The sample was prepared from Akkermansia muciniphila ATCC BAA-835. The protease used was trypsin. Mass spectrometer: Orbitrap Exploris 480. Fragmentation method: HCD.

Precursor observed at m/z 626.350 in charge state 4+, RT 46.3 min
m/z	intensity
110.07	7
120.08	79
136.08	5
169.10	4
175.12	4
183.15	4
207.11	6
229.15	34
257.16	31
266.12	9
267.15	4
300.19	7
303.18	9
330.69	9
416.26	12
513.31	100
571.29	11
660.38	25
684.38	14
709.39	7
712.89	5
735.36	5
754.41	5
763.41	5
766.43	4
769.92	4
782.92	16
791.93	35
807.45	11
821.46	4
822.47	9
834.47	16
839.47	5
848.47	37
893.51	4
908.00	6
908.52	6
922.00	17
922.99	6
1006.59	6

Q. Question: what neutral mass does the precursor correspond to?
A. First m/z − 1.00728, then × 4: 2501.371 Da.

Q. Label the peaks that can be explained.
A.
ion	m/z
y1 +R	175.12
y3 +AG	303.18
y4 +L	416.26
y5 +P	513.31
y5++	257.16
y6 +F	660.38
y6++	330.69
y7 +F	807.45
b2 +HQ	266.12
b8	735.36
b12++	571.29
b14++ +LL	684.38
b15++ +G	712.89
b16++ +T	763.41
b17++ +G	791.93
b18++ +L	848.47
b19++ +F	922.00
y15-NH3++	769.92
b16-H2O++	754.41
b17-H2O++	782.92
b18-H2O++	839.47
H immonium	110.07
F immonium	120.08

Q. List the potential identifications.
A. HQVQGAGGLVGHLLGTGLFFPLAGR
Confidence: 0.99